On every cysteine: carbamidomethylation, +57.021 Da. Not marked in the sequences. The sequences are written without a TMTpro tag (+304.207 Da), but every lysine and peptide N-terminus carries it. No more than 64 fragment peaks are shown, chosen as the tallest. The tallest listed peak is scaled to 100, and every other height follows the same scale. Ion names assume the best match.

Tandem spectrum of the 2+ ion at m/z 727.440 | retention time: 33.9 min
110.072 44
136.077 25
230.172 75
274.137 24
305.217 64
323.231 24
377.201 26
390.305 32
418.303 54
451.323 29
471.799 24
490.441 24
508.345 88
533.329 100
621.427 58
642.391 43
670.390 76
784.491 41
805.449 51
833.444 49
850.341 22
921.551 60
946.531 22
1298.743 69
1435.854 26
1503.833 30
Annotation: y1 = 451.323, y2 = 508.345, y3 = 621.427, y4 = 784.491, y5 = 921.551, b1 = 418.303, b2 = 533.329, b3 = 670.390, b4 = 833.444, b5 = 946.531, a1 = 390.305, a3 = 642.391, H immonium = 110.072, Y immonium = 136.077, whole tag = 305.217
Assignment: IDHYLGK (99%)
Mods: only the fixed ones | Theoretical neutral mass: 1452.8586 Da | Share of listed intensity explained: 66% | Backbone bonds with an ion: 6 of 6 | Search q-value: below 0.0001 | Species: Mus musculus

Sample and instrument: The biological material was derived from Mus musculus. The sample: material: medial prefrontal cortex. Digestion: trypsin. Measurements were performed with Orbitrap Fusion Lumos as the instrument.